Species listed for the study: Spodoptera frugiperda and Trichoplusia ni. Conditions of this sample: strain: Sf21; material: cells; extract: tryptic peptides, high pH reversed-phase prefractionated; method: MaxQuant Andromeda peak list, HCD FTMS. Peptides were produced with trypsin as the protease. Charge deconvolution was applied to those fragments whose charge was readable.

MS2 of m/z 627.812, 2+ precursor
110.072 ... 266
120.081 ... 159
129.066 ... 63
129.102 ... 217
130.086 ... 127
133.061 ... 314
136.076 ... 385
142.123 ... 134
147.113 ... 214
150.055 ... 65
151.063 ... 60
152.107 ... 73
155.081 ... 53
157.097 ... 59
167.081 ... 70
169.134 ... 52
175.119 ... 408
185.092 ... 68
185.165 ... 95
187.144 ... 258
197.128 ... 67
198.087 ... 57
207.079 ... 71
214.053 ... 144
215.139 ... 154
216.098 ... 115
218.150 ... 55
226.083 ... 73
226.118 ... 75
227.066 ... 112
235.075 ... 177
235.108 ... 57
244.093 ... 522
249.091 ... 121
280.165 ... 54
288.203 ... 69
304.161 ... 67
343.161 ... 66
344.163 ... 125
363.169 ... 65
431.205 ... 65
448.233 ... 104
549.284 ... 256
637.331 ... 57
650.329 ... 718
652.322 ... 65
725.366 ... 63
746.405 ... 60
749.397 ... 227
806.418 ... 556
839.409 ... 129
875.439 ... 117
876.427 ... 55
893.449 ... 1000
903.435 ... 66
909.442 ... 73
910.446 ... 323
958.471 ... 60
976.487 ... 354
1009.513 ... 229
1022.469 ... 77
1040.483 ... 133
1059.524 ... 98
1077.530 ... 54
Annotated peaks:
175.119,y1+ +R
288.203,y2+ +L
448.233,y3+ +C(cam)
549.284,y4+ +T
650.329,y5+ +T
749.397,y6+ +V
806.418,y7+ +G
893.449,y8+ +S
1040.483,y9+ +M(ox)
215.139,b2+ +LT
431.205,y3-NH3+
875.439,y8-H2O+
876.427,y8-NH3+
976.487,y9-CH4SO+
1022.469,y9-H2O+
1077.530,y10-CH4SO+
197.128,b2-H2O+
344.163,b3-H2O+
187.144,a2+
129.102,GV-CO internal
157.097,GV internal
207.079,M(ox)S-CO internal
235.075,M(ox)S internal
249.091,TM(ox) internal
Plausible peptides:
- LTM(ox)SGVTTC(cam)LR | 0.99
Elemental formula: C50H91N15O18S2
Calculated mass: 1253.6108 Da
Explained intensity: 53%
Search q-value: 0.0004
Measured neutral mass: 1253.609 Da
Peptide ends: one end was not made by the enzyme
Order taken from the database: L1-T2